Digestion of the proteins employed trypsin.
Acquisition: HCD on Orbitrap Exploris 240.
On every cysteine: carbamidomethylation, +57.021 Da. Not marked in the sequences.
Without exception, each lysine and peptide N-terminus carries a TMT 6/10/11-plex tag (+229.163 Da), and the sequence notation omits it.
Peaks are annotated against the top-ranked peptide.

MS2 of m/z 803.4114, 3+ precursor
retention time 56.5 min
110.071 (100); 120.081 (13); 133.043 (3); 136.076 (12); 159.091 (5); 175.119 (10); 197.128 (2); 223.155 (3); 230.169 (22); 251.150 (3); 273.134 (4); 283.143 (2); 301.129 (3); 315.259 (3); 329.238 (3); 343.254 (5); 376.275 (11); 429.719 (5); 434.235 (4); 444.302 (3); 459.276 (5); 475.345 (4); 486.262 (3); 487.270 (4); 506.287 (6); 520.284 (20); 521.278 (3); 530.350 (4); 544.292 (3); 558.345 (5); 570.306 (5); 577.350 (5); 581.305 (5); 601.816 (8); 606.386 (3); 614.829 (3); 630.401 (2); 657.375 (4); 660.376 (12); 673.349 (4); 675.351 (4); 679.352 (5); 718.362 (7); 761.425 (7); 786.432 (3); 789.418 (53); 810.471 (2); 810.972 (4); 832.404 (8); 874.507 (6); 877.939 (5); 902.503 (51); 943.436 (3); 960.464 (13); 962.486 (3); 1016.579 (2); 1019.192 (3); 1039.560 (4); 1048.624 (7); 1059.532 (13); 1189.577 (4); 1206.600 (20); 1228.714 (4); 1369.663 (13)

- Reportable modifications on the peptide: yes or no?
  No modification to report.

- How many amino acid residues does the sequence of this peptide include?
  18 residues in total.

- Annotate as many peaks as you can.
  175.119 is y1+, 434.235 is y4+, 581.305 is y5+, 718.362 is y6+, 832.404 is y7+, 960.464 is y8+, 1059.532 is y9+, 1206.600 is y10+, 1369.663 is y11+, 343.254 is b1+, 444.302 is b2+, 660.376 is b4+, 789.418 is b5+, 902.503 is b6+, 1039.560 is b7+, 520.284 is b7++, 601.816 is b8++, 675.351 is b9++, 943.436 is y8-NH3+, 1189.577 is y10-NH3+, 315.259 is a1+, 761.425 is a5+, 874.507 is a6+, 223.155 is int. LH-CO, 251.150 is int. LH, 273.134 is int. HY-CO, 301.129 is int. HY, 110.071 is H immonium, 120.081 is F immonium, 136.076 is Y immonium, 230.169 is whole tag

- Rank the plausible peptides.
  ITSEELHYFVQNHFTSAR (99%)

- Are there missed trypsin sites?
  The peptide contains none.

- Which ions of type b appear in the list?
  b1, b2, b4, b5, b6, b7, b8 and b9.

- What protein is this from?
  Cytochrome b-c1 complex subunit 2, mitochondrial (Uqcrc2, Q9DB77), residues 200 to 217.